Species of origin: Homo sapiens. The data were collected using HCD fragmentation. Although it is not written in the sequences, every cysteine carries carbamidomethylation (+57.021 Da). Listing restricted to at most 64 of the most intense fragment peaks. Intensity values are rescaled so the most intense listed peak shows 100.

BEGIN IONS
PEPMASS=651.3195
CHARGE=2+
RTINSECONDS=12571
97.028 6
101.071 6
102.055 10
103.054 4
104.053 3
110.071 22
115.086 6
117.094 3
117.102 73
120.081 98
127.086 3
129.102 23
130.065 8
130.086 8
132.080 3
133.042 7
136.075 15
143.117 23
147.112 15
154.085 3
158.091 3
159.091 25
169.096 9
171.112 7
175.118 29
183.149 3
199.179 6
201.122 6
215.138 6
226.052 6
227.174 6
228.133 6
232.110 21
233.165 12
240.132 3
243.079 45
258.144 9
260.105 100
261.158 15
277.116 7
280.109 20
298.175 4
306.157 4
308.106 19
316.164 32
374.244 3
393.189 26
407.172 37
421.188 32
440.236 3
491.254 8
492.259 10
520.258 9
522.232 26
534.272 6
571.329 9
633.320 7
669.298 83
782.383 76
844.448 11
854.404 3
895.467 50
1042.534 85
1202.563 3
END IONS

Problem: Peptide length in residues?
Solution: Its length is 10 residues.

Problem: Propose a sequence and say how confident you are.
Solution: VCFLLFESMR
Reliability: near certain

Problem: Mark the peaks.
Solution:
175.12  y(1)
306.16  y(2)
393.19  y(3)
522.23  y(4)
669.30  y(5)
782.38  y(6)
895.47  y(7)
1042.53  y(8)
1202.56  y(9)
260.11  b(2)
407.17  b(3)
520.26  b(4)
158.09  y(1)-NH3
232.11  a(2)
492.26  a(4)
199.18  int(LL-CO)
227.17  int(LL)
233.17  int(FL-CO)
261.16  int(FL)
277.12  int(FE)
280.11  int(CF-CO)
308.11  int(CF)
374.24  int(FLL)
421.19  int(CFL)
534.27  int(CFLL)
102.06  E immonium
104.05  M immonium
120.08  F immonium
133.04  C(cam) immonium